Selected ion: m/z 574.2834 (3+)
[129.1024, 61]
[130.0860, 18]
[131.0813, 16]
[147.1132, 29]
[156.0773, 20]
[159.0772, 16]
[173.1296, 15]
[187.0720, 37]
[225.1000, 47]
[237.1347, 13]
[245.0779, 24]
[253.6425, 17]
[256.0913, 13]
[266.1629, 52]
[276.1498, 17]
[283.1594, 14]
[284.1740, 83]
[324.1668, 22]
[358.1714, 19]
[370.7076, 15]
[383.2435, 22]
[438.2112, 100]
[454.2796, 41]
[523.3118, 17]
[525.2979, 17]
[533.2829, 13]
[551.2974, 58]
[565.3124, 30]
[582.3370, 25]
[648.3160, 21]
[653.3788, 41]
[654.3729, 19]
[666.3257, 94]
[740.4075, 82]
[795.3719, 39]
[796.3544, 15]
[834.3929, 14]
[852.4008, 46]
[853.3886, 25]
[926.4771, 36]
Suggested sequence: HSVNLDEGESAQAVHK (almost certain, 99%)
Elemental formula: C71H113N23O27
Precursor error: +6.2 ppm
Cleavages seen: 14 of 15
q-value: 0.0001
Protein: Proliferation marker protein Ki-67 (Mki67, E9PVX6)
Taxon: Mus musculus
What each peak is: y1-H2O = 129.10, y1-NH3 = 130.09, internal-SA-CO = 131.08, y1 = 147.11, internal-SA = 159.08, internal-EG = 187.07, b2 = 225.10, internal-VH = 237.13, internal-DE = 245.08, y2-H2O = 266.16, b5++ = 276.15, y5-NH3++ = 283.16, y2 = 284.17, b3 = 324.17, y7++ = 370.71, y3 = 383.24, b4 = 438.21, y4 = 454.28, b5-H2O = 533.28, b5 = 551.30, y5-NH3 = 565.31, y5 = 582.34, b6-H2O = 648.32, y6 = 653.38, b6 = 666.33, y7 = 740.41, b7 = 795.37, b8-H2O = 834.39, b8 = 852.40, y9 = 926.48

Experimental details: Sample from Mus musculus. Experimental condition: strain: RAW 264.7; material: histones from macrophage cell nuclei; extract: acid extraction, chemical acetylation with 13C4,D6-acetic anhydride, tryptic digest; method: nano-LC-MS/MS, Orbitrap, DDA with inclusion list. Digestion protease: trypsin. Fragmentation by HCD.